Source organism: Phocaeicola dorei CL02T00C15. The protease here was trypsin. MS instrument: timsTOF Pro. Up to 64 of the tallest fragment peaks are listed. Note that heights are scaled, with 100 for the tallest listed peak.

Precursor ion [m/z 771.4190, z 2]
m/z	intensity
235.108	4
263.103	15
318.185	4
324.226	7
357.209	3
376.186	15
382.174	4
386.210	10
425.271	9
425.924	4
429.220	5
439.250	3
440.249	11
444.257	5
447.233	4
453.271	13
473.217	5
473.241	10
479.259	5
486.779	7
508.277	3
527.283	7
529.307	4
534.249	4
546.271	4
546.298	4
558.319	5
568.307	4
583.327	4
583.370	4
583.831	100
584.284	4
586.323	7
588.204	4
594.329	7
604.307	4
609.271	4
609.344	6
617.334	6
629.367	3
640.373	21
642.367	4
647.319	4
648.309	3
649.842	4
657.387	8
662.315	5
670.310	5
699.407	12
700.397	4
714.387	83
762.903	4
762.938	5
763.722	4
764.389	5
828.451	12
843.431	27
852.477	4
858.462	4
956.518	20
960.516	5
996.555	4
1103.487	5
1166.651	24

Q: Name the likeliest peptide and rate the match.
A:
  DFLPILEPAVQSGR: 99%

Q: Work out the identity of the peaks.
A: 235.108 -> a2 | 263.103 -> b2 | 324.226 -> internal LPI | 376.186 -> b3 | 429.220 -> y4-H2O | 447.233 -> y4 | 453.271 -> internal PILE | 473.241 -> b4 | 546.298 -> y5 | 568.307 -> b5-H2O | 583.831 -> y11++ | 586.323 -> b5 | 617.334 -> y6 | 640.373 -> y12++ | 699.407 -> b6 | 714.387 -> y7 | 762.903 -> p-NH3++ | 828.451 -> b7 | 843.431 -> y8 | 956.518 -> y9 | 1166.651 -> y11

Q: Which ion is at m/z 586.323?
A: m/z 586.323 is assigned as b5, that is, the first 5 residues (DFLPI), charge 1+.

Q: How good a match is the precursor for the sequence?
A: Since the calculated m/z is 771.4197, the error works out to -1.0 ppm.

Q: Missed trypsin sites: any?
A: It has none.

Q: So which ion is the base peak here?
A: At m/z 583.831: y11++, corresponding to the last 11 residues (PILEPAVQSGR), charge 2+.